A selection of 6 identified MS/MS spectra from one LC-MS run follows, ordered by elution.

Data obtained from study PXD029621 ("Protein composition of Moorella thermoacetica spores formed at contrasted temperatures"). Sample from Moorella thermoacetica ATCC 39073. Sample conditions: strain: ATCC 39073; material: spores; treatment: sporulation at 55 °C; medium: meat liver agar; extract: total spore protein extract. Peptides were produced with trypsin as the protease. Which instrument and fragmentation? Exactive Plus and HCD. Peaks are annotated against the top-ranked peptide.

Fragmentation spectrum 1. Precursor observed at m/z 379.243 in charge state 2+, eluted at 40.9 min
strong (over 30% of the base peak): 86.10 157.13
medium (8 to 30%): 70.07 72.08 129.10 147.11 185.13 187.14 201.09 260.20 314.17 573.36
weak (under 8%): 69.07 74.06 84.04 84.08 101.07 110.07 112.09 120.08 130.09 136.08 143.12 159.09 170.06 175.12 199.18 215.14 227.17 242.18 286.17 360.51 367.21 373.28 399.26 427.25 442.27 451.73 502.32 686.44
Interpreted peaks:
ion	m/z
imm. E-H2O	84.04
imm. K-NH3	84.08
imm. L/I	86.10
y1-H2O	129.10
y1-NH3	130.09
y1	147.11
a2	157.13
b2	185.13
int(IL-CO)	199.18
int(AE)	201.09
int(IL)	227.17
y2-H2O	242.18
y2	260.20
int(LAE)	314.17
y3	373.28
int(LAEI)	427.25
y4	502.32
y5	573.36
y6	686.44
Proposed peptide: ALAEILK
Conf.: firm
Lower-ranked matches: none in contention
Calculated monoisotopic mass: 756.4745 Da

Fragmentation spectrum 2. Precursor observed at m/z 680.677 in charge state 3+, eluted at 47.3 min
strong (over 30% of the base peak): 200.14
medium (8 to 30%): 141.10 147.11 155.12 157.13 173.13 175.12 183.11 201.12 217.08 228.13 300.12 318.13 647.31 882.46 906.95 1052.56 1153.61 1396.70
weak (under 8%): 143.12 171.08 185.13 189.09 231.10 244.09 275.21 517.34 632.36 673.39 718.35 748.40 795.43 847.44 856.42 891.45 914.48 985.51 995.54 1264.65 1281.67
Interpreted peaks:
ion	m/z
y1	147.11
int(TS-H2O)	171.08
int(LS-CO)	173.13
int(LS-H2O)	183.11
int(TS)	189.09
a2	200.14
int(LS)	201.12
int(SE)	217.08
b2	228.13
int(DQ)	244.09
y2	275.21
int(TSE-H2O)	300.12
int(TSE)	318.13
y4	517.34
y5	632.36
y6	795.43
y15²⁺	856.42
y7	882.46
y16²⁺	906.95
y8	995.54
y9	1052.56
y10	1153.61
y11-NH3	1264.65
y11	1281.67
y12	1396.70
Proposed peptide: NITSEVDQTGLSYDELKK
Conf.: firm
Lower-ranked matches: none in contention
Calculated monoisotopic mass: 2039.0059 Da

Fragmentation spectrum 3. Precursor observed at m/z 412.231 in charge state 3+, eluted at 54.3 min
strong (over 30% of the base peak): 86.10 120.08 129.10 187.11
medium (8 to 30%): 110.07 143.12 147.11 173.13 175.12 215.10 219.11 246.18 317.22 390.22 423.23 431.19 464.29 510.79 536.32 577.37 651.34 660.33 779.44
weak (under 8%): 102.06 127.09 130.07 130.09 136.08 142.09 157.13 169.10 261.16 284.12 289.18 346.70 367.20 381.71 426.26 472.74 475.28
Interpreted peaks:
ion	m/z
imm. L/I	86.10
imm. F	120.08
y1	175.12
a2	187.11
b2	215.10
int(IF)	261.16
y6-NH3²⁺	381.71
y6²⁺	390.22
y3	423.23
y8²⁺	475.28
y9²⁺	510.79
y4	536.32
y5	651.34
y6	779.44
Proposed peptide: DVAGIKDIFTR
Conf.: firm
Lower-ranked matches: none in contention
Calculated monoisotopic mass: 1233.6717 Da

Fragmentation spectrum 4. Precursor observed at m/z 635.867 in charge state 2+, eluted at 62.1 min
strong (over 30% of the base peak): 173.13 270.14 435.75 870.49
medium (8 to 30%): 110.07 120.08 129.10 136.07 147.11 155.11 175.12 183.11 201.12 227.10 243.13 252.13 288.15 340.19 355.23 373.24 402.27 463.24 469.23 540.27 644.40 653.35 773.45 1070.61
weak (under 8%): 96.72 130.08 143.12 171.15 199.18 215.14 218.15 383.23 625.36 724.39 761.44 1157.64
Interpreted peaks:
ion	m/z
y1-NH3	130.08
y1	147.11
a2	173.13
b2-H2O	183.11
b2	201.12
int(EL-CO)	215.14
y2	218.15
int(PE)	227.10
int(EL)	243.13
b3-H2O	270.14
b3	288.15
int(LPE)	340.19
b4-H2O	383.23
y4	402.27
y8²⁺	435.75
int(PELE)	469.23
int(PELEA)	540.27
y6	644.40
int(PELEAL)	653.35
y7	773.45
y8	870.49
y10	1070.61
y11	1157.64
Proposed peptide: LSSLPELEALAK
Conf.: firm
Lower-ranked matches: none in contention
Calculated monoisotopic mass: 1269.7180 Da

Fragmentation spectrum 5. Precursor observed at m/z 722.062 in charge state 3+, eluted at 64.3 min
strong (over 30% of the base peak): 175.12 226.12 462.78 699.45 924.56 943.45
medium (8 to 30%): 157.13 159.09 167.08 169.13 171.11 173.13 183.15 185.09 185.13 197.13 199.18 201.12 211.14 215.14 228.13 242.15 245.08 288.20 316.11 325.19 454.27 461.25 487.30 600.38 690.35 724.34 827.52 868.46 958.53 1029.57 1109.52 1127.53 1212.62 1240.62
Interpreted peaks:
ion	m/z
int(IA-CO)	157.13
int(PS-H2O)	167.08
int(SL-CO)	173.13
y1	175.12
int(LP-CO)	183.15
int(PS)	185.09
int(IA)	185.13
int(SL)	201.12
int(LP)	211.14
int(PQ)	226.12
int(LN)	228.13
int(QI)	242.15
y2	288.20
int(PQV)	325.19
y8-NH3²⁺	454.27
y8²⁺	462.78
y4	487.30
y5	600.38
y6	699.45
y8	924.56
b8	943.45
b10-H2O	1109.52
b10	1127.53
a11	1212.62
b11	1240.62
Proposed peptide: IRDDLNTDPSLPQVIAQIR
Conf.: firm
Lower-ranked matches: none in contention
Calculated monoisotopic mass: 2163.1648 Da

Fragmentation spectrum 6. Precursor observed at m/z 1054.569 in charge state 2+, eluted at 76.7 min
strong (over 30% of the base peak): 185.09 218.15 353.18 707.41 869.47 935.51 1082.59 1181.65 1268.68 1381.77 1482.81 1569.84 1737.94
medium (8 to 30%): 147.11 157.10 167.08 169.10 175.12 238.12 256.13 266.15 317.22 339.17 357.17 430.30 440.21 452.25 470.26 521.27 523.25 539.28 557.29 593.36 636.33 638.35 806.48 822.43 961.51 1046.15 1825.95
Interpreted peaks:
ion	m/z
y1	147.11
int(SP-CO)	157.10
int(SP-H2O)	167.08
b2-H2O	169.10
int(SP)	185.09
y2	218.15
int(SPA-H2O)	238.12
int(SPA)	256.13
b3-H2O	266.15
y3	317.22
b4-H2O	353.18
int(PAST)	357.17
y4	430.30
int(PSPAS)	440.21
int(PASTL)	470.26
b6-H2O	521.27
b6	539.28
int(PASTLS)	557.29
y5	593.36
y6	707.41
y7	806.48
b9-H2O	822.43
y16²⁺	869.47
y8	935.51
y18²⁺	961.51
y9	1082.59
y10	1181.65
y11	1268.68
y12	1381.77
y13	1482.81
y14	1569.84
y16	1737.94
Proposed peptide: VSPSPASTLSVFEVNYLVAK
Conf.: firm
Lower-ranked matches: none in contention
Calculated monoisotopic mass: 2107.1201 Da